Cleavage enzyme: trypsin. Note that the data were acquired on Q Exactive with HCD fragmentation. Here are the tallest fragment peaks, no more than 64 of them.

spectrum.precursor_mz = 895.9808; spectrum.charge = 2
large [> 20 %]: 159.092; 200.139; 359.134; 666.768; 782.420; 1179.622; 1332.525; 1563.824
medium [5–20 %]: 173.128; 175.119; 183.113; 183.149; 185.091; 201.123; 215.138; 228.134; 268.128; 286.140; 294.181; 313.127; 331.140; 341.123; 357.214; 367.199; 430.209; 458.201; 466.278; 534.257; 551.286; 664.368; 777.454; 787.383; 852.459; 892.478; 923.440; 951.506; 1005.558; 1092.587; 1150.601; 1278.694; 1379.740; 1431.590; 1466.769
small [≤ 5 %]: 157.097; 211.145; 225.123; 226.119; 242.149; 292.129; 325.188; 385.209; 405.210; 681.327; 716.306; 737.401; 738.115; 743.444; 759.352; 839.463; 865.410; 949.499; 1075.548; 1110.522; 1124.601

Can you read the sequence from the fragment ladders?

The precursor at m/z 895.9808 with charge 2+ has a neutral mass of 1789.947 Da.

Reading from the C-terminal end, the y series starts at water plus a proton (19.018):
y2 294.181: +275.163 = tentatively F + K, order unknown
y4 551.286: +257.105 = tentatively A + W, or E + Q, order unknown
y5 664.368: +113.082 = L/I
y6 777.454: +113.086 = L/I
y7 892.478: +115.024 = D
y8 1005.558: +113.080 = L/I
y9 1092.587: +87.029 = S
y10 1179.622: +87.035 = S
y11 1278.694: +99.072 = V
y12 1379.740: +101.046 = T
y13 1466.769: +87.029 = S
y14 1563.824: +97.055 = P
What is left from the last y ion to MH+: 227.13 = tentatively A + R, or L/I + N, or Q + V, order unknown

b ladder, read from the N-terminal end, beginning with a proton (1.007):
b2 228.134: +227.127 = tentatively A + R, or L/I + N, or Q + V, order unknown
b3 325.188: +97.054 = P

Combined: (227.127 Da)PSTVSSLDLL(257.105 Da)(275.163 Da). These steps give only the mass of each gap. I and L are not distinguished.

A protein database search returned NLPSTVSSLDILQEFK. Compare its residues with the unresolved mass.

227.127 = NL (calculated 227.127)
257.105 = QE (calculated 257.101)
275.163 = FK (calculated 275.163)
Total: 1789.946 Da calculated, 1789.947 Da from the precursor.

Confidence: 0.99
What each peak is: 200.139 a2, 228.134 b2, 268.128 internal PST-H2O, 286.140 internal PST, 294.181 y2, 325.188 b3, 385.209 internal PSTV, 405.210 y3-H2O, 534.257 y4-NH3, 551.286 y4, 664.368 y5, 777.454 y6, 782.420 y14²⁺, 892.478 y7, 1005.558 y8, 1092.587 y9, 1179.622 y10, 1278.694 y11, 1379.740 y12, 1466.769 y13, 1563.824 y14